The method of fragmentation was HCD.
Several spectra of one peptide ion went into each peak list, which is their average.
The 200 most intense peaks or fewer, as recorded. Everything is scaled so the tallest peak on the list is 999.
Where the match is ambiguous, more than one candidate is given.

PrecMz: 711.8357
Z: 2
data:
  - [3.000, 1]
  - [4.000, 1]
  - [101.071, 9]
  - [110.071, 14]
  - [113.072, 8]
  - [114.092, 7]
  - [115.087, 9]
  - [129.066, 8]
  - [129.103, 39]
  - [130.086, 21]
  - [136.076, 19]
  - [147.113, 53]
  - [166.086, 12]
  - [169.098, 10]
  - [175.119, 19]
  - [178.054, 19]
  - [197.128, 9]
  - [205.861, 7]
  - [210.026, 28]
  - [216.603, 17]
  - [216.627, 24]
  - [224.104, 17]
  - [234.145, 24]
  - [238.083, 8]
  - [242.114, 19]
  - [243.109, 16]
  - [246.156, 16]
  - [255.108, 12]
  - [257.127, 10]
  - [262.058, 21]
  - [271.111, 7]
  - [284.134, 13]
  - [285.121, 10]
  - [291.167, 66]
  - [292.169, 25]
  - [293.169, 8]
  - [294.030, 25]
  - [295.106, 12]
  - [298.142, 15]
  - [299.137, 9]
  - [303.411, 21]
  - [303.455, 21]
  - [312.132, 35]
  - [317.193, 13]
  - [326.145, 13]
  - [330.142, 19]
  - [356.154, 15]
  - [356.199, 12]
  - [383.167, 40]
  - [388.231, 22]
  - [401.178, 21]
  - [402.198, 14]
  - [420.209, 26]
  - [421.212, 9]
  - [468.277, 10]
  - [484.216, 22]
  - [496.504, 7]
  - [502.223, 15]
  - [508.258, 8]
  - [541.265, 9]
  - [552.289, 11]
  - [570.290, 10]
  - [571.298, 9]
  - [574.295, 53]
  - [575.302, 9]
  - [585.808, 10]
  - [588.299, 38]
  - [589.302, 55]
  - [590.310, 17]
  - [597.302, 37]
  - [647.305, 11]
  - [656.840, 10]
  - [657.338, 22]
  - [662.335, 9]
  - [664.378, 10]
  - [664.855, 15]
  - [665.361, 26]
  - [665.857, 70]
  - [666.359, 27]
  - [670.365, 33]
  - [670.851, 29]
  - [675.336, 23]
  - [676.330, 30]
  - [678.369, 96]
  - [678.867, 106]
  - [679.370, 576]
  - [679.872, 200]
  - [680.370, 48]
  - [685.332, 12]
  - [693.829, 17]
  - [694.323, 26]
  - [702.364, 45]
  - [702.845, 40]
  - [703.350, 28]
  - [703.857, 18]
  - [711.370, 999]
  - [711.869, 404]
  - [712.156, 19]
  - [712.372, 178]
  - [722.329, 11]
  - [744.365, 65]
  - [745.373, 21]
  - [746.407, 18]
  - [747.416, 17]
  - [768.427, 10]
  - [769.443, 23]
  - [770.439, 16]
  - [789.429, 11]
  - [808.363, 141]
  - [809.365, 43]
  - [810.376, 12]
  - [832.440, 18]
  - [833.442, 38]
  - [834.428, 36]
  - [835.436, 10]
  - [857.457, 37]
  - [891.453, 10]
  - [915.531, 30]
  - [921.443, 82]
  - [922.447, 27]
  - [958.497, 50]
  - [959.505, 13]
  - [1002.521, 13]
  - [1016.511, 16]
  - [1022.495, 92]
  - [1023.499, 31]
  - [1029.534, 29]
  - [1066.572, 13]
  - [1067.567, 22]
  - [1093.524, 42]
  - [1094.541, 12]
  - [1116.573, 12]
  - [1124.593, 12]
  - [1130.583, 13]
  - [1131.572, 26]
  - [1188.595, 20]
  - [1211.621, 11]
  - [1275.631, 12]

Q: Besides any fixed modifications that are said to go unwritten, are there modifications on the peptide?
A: Yes. Modification(s): oxidation on M10 and deamidation on Q12.

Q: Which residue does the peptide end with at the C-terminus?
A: Residue: arginine (R).

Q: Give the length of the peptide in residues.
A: It contains 16 residues.

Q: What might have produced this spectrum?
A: AGGGSATLSM(+15.99)GQ(+0.98)AAAR (prob. 0.99)

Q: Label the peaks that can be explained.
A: 175.119 [y1 +R] | 246.156 [y2 +A] | 317.193 [y3 +A] | 388.231 [y4 +A] | 574.295 [y6 +GQ(+0.98)] | 808.363 [y8 +SM(+15.99)] | 921.443 [y9 +L] | 1022.495 [y10 +T] | 1093.524 [y11 +A] | 129.066 [b2 +AG] | 243.109 [b4 +GG] | 330.142 [b5 +S] | 401.178 [b6 +A] | 502.223 [b7 +T] | 657.338 [y7-CH4SO] | 744.365 [y8-CH4SO] | 857.457 [y9-CH4SO] | 958.497 [y10-CH4SO] | 1029.534 [y11-CH4SO] | 1116.573 [y12-CH4SO] | 312.132 [b5-H2O] | 383.167 [b6-H2O] | 484.216 [b7-H2O] | 597.302 [b8-H2O] | 101.071 [a2] | 575.302 [y6 iso1] | 745.373 [y8-CH4SO iso1] | 809.365 [y8 iso1] | 810.376 [y8 iso2] | 922.447 [y9 iso1] | 959.505 [y10-CH4SO iso1] | 1023.499 [y10 iso1] | 1094.541 [y11 iso1]